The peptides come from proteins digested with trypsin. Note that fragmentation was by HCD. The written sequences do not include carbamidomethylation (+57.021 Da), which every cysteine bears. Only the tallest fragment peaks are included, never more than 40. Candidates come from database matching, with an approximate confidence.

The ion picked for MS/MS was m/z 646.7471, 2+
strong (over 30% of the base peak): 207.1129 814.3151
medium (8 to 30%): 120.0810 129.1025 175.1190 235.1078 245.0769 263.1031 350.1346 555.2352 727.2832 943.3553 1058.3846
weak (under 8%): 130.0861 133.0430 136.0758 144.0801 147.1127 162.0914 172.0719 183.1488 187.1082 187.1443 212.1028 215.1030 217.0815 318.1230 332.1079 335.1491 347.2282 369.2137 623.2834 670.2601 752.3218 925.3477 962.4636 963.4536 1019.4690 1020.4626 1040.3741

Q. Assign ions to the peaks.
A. 175.1190 -> y1, 335.1491 -> y2, 555.2352 -> y4, 670.2601 -> y5, 727.2832 -> y6, 814.3151 -> y7, 943.3553 -> y8, 1058.3846 -> y9, 235.1078 -> b2, 350.1346 -> b3, 318.1230 -> y2-NH3, 925.3477 -> y8-H2O, 1040.3741 -> y9-H2O, 207.1129 -> a2, 217.0815 -> int. ES, 245.0769 -> int. DE, 263.1031 -> int. FD, 332.1079 -> int. DES, 120.0810 -> immonium F, 133.0430 -> immonium C(cam), 136.0758 -> immonium Y

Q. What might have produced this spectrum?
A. SFDESGDGYCR
P(correct): 99%

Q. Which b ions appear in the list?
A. b2 and b3.

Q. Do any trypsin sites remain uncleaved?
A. None.

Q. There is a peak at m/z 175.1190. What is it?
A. m/z 175.1190 represents y1, namely the last residue (R), charge 1+.